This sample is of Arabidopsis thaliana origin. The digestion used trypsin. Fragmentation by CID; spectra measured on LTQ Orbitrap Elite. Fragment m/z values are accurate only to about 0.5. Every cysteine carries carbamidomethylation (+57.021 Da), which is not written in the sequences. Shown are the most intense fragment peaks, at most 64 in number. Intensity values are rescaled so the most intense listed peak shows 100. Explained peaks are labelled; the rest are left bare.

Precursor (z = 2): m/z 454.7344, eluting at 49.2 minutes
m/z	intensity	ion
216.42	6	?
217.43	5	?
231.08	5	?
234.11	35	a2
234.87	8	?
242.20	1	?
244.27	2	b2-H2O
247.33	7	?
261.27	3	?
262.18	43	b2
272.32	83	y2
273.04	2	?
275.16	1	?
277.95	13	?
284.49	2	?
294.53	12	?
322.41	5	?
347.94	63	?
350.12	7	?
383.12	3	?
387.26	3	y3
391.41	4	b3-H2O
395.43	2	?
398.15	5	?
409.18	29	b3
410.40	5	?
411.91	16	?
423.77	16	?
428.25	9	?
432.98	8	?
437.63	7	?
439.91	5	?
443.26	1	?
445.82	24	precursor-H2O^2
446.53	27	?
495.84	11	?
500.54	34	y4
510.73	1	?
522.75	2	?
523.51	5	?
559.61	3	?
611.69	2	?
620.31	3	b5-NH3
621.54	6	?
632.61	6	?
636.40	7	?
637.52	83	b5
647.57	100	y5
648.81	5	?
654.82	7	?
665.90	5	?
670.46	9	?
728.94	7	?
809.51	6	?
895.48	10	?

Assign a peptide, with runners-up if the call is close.
NFFLDPR
Estimated confidence: probable, 95%

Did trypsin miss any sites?
No missed cleavages.

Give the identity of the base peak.
That's y5 at m/z 647.57, in other words the last 5 residues (FLDPR), charge 1+.